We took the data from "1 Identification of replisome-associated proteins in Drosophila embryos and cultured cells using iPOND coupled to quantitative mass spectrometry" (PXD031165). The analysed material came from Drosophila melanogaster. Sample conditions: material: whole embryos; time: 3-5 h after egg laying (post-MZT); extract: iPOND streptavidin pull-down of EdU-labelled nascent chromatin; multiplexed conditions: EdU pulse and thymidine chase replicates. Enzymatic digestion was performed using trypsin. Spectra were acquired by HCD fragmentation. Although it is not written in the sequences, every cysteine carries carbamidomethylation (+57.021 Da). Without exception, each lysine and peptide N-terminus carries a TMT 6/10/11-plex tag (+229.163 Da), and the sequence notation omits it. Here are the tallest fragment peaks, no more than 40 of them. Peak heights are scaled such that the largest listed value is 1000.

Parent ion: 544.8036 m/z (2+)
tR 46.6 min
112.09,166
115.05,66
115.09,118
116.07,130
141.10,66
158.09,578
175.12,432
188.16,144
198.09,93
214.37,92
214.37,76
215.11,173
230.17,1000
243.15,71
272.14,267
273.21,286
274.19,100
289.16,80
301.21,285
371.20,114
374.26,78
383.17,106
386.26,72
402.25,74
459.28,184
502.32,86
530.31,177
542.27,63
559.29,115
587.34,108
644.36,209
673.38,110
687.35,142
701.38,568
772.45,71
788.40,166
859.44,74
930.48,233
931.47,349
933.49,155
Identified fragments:
175.12: y(1)
289.16: y(3)
559.29: y(7)
687.35: y(9)
788.40: y(10)
301.21: b(1)
402.25: b(2)
459.28: b(3)
530.31: b(4)
587.34: b(5)
644.36: b(6)
701.38: b(7)
158.09: y(1)-NH3
215.11: y(2)-NH3
272.14: y(3)-NH3
371.20: y(4)-NH3
542.27: y(7)-NH3
273.21: a(1)
374.26: a(2)
502.32: a(4)
673.38: a(7)
115.05: int. GG
112.09: imm R-NH3
230.17: whole tag
Sequence: ATGAGGGVGGR, 99%
Mods: only the fixed ones
Formula: C41[13C]4H78N15[15N]O15
Monoisotopic mass: 1087.5937 Da
Error: -1.0 ppm
Share of listed intensity explained: 74%
Cleavages seen: 9 of 10
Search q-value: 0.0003
Protein: Glorund, isoform D (glo, A0ACD4DAT6)
Residues: 231-241
Species: Drosophila melanogaster
Neutral mass: 1087.593 Da
Order taken from the database: none